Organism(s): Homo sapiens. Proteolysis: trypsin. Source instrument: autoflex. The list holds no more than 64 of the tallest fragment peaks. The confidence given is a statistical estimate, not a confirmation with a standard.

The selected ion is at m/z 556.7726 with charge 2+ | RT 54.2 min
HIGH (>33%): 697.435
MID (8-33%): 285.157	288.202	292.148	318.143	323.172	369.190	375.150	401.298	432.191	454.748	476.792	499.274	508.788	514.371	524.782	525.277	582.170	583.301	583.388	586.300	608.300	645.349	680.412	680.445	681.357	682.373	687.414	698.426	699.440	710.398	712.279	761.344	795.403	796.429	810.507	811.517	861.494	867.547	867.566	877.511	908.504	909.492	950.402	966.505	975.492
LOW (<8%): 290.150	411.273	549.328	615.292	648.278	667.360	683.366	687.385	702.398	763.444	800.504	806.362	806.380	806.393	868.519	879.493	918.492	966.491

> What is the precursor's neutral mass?
In daltons, 1111.531, from (m/z − 1.00728) × 2.

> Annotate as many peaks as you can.
y6-H3PO4 (697.435); y6 (795.403); precursor-CH4SO^2 (524.782); y5-H3PO4 (583.388); y7 (908.504); y4 (514.371); b3 (318.143); y2 (288.202); b6 (712.279); b4 (432.191); y5 (681.357); y7-H3PO4 (810.507); b5-NH3 (582.170); y8-H3PO4 (867.547); internal GIN (285.157); y7^2 (454.748); b6-CH4SO (648.278); a3 (290.150)

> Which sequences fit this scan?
{"M[Oxidation]GINS[Phospho]ILLR": "confident, 99%"}

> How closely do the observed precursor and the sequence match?
Since the calculated m/z is 556.7803, the error works out to -13.9 ppm.

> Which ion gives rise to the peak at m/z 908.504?
The identity of the m/z 908.504 peak is y7: the last 7 residues (INSILLR), charge 1+.

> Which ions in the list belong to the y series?
y2, y4, y5, y6 and y7.